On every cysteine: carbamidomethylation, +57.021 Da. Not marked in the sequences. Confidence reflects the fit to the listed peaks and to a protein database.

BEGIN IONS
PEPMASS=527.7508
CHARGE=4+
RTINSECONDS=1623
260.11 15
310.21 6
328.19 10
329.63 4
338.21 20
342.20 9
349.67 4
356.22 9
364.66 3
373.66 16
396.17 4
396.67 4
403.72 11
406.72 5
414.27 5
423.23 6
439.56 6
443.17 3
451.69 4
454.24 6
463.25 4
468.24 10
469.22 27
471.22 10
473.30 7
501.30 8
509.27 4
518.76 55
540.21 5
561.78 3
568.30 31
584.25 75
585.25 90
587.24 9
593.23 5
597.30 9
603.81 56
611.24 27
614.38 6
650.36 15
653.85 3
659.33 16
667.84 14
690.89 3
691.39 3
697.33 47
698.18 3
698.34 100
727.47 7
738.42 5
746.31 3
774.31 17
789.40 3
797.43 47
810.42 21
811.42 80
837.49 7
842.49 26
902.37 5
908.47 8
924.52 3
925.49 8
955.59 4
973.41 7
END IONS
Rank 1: TGHEDAYQAVTEAFDAARR
Posterior probability: 0.99
PTMs: none; Theoretical neutral mass: 2106.9719 Da; Mass error: +1.0 ppm; Backbone bonds with an ion: 9 of 18; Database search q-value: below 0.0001; From protein: RedA (redA, Q5U9F8); Organism: Myxococcus xanthus; Order not shown by the fragments: T1-D5, A13-D15, A16-R19
Assignments: y7++ (403.72), b8-NH3++ (443.17), b8++ (451.69), y8++ (468.24), y4 (473.30), y9++ (518.76), b5 (540.21), y10++ (568.30), b6-H2O (593.23), y11++ (603.81), b6 (611.24), y12-NH3++ (659.33), y12++ (667.84), a7 (746.31), b7 (774.31), y7-NH3 (789.40), b8 (902.37), b9 (973.41)
Likely also present: ELLLDMYR, 2+, precursor 526.78. Ions: b3 (356.22), y3 (469.22), y4 (584.25), y5 (697.33), y6 (810.42)

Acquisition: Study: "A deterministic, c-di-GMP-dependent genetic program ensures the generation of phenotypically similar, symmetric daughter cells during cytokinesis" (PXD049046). Sample: Myxococcus xanthus. Experimental condition: material: cells; treatment: biotin 100 µM and cephalexin 35 µg/ml; time: 4 h; medium: 1% CTT liquid medium; extract: streptavidin enrichment of biotinylated proteins, on-bead tryptic digest. Cleavage enzyme: trypsin. The instrument in this experiment was Orbitrap Exploris 480; ions were fragmented by HCD.